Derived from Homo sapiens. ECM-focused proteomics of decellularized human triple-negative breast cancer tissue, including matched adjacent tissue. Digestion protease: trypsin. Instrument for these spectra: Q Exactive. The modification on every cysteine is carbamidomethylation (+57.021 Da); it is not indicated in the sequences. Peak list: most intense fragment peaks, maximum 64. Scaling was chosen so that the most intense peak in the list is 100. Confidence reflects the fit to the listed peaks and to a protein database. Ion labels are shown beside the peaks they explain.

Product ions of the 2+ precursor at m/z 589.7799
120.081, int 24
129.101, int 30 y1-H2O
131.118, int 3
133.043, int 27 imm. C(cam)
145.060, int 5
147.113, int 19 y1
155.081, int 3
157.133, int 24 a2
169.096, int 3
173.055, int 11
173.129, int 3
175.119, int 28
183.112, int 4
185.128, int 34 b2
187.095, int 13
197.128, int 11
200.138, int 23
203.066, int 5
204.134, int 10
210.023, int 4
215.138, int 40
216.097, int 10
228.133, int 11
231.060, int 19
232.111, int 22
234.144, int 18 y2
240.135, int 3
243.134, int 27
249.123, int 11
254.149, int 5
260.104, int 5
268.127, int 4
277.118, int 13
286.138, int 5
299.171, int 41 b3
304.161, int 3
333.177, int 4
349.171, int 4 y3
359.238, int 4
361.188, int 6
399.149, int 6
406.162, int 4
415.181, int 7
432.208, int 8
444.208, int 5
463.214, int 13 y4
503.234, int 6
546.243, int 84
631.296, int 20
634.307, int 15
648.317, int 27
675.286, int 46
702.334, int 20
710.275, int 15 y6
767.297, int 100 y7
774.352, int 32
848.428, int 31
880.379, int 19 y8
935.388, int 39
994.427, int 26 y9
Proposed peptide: IANLGSCNDSK, near certain
Modified residues: only the fixed ones; Precursor mass error: +4.7 ppm; Explained intensity: 35%; From protein: Protein S100-A14 (S100A14, Q9HCY8); Organism: Homo sapiens; Observed mass: 1177.545 Da; Residues whose order the peaks leave open: I1-A2, S6-C7